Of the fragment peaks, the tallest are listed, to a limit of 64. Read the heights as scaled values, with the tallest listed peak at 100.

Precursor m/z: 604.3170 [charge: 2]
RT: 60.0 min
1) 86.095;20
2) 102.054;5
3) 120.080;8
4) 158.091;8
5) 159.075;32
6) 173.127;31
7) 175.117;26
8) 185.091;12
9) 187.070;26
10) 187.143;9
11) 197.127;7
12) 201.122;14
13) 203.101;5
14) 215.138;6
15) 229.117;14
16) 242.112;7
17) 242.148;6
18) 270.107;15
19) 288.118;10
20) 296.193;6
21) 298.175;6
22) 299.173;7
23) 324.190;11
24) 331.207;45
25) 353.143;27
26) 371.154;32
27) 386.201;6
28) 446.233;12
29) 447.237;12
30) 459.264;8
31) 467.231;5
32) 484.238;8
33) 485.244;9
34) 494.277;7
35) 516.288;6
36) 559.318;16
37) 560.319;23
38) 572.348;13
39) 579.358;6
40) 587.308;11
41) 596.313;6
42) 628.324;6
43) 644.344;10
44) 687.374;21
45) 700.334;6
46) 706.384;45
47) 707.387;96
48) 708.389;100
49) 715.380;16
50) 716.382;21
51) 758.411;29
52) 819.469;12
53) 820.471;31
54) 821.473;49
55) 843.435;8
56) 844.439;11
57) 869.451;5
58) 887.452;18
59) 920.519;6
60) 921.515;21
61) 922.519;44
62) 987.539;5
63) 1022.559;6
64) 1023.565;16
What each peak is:
175.117: y1 +R
331.207: y3 +GV
446.233: y4 +D
559.318: y5 +L
706.384: y6 +F
819.469: y7 +I
920.519: y8 +T
187.070: b2 +DA
288.118: b3 +T
158.091: y1-NH3
270.107: b3-H2O
371.154: b4-H2O
484.238: b5-H2O
159.075: a2
86.095: immonium L/I
120.080: immonium F
Possible identities: {"DATTIFLDGVR": 0.99}
Modifications: none | Formula: C53H86N14O18 | Theoretical neutral mass: 1206.6245 Da | Intensity explained: 29% | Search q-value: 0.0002 | Order taken from the database: D1-A2, G9-V10

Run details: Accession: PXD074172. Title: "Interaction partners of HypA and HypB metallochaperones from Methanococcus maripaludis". Material from Methanococcus maripaludis was analysed. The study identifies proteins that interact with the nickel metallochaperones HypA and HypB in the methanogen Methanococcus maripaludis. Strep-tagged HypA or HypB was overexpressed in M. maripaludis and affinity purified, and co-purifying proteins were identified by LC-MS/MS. Sample conditions: material: Strep-Tactin affinity-purified protein complexes. Digested with trypsin. For these measurements the instrument was Orbitrap Fusion Lumos.